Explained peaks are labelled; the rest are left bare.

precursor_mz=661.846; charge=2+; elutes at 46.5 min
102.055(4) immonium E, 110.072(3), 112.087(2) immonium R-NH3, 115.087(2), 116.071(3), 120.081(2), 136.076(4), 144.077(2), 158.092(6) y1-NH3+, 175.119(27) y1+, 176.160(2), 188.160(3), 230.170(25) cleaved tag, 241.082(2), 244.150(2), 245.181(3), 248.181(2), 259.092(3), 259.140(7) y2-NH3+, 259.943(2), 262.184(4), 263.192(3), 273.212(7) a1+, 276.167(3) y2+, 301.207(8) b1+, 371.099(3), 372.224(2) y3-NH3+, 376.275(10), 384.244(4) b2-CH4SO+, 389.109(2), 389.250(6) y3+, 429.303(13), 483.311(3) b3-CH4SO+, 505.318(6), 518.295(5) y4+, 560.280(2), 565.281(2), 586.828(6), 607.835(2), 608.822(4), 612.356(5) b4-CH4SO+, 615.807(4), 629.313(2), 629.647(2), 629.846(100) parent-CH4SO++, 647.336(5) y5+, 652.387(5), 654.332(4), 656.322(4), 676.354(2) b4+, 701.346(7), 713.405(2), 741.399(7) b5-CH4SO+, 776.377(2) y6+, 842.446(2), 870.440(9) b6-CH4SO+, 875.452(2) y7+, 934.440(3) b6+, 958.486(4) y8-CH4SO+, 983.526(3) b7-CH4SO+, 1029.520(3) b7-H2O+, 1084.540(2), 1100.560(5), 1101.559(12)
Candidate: (tmt)-AM(ox)VEEEITR
Probability correct: 90%
Molecular formula: C52[13C]4H96N13[15N]O20S | Monoisotopic mass: 1321.6751 Da | Matched intensity: 64% | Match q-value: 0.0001 | Protein: Cyclin-G-associated kinase (Gak, Q99KY4) | Taxon: Mus musculus

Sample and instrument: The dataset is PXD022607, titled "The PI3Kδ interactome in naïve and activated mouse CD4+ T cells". The sample was prepared from Mus musculus. Peptides were generated by digestion with trypsin. The mass spectrometer used was Q Exactive Plus, with HCD as the fragmentation method.